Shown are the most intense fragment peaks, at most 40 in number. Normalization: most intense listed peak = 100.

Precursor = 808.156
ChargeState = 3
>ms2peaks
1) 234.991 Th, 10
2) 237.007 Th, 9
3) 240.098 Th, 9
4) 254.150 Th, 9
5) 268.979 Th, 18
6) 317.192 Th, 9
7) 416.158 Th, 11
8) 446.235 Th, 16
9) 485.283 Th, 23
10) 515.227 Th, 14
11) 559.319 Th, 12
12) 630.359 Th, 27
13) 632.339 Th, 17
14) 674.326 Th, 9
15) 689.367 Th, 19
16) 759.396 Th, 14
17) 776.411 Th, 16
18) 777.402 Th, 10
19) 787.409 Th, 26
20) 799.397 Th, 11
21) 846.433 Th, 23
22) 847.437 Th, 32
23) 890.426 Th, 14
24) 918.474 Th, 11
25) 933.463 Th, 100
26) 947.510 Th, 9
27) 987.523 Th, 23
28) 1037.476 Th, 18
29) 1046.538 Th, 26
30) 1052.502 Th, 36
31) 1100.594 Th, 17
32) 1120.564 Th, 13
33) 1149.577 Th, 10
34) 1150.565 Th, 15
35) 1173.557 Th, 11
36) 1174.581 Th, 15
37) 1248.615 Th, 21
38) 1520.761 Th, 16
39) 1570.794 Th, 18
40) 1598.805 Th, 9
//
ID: RQSLVVEGVHLHVGLVLRLAAR (uncertain)
Interpreted peaks: 485.283: b4; 317.192: y3

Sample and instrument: The study covers Chlamydomonas reinhardtii and Saccharomyces cerevisiae. Experimental condition: material: cell lysate; medium: full medium with 2% glucose; extract: GFP-Trap co-immunoprecipitation, on-bead tryptic digest. The sample was digested using trypsin. The instrument used was Q Exactive HF. Processing: isotope clusters collapsed and converted to charge 1; other peaks left as measured.